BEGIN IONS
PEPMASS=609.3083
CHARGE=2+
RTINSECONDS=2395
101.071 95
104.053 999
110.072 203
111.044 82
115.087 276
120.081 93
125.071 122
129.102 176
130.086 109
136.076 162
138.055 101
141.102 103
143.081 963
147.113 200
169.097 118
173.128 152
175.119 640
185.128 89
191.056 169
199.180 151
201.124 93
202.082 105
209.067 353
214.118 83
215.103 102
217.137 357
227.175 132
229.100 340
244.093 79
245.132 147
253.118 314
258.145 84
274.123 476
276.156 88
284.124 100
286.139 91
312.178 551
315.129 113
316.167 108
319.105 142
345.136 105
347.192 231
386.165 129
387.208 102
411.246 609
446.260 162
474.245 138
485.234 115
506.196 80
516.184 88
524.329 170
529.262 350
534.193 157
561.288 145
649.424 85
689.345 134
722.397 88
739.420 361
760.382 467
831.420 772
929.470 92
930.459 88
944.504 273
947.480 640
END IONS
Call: AAMLAAQDVAEK - high
Intensity explained: 49%; Backbone bonds with an ion: 10 of 11; Taxon: Drosophila melanogaster; Observed mass: 1216.602 Da; Termini: one end was not made by the enzyme
What each peak is:
- immonium Q, 101.07
- immonium M, 104.05
- a2, 115.09
- b2-18, 125.07
- y1-18, 129.10
- y1-17, 130.09
- b2, 143.08
- y1, 147.11
- LA internal, 185.13
- DV internal, 215.10
- ML-28 internal, 217.14
- QD internal, 244.09
- ML internal, 245.13
- y2-18, 258.15
- b3, 274.12
- y2, 276.16
- DVA internal, 286.14
- AQD internal, 315.13
- AML internal, 316.17
- y3, 347.19
- AAQD internal, 386.17
- b4, 387.21
- y4, 446.26
- y5, 561.29
- y6, 689.35
- y7, 760.38
- y8, 831.42
- y9, 944.50

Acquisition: Organism(s): Drosophila melanogaster. The protease here was trypsin. MS2 spectra: HCD, acquired on Q Exactive.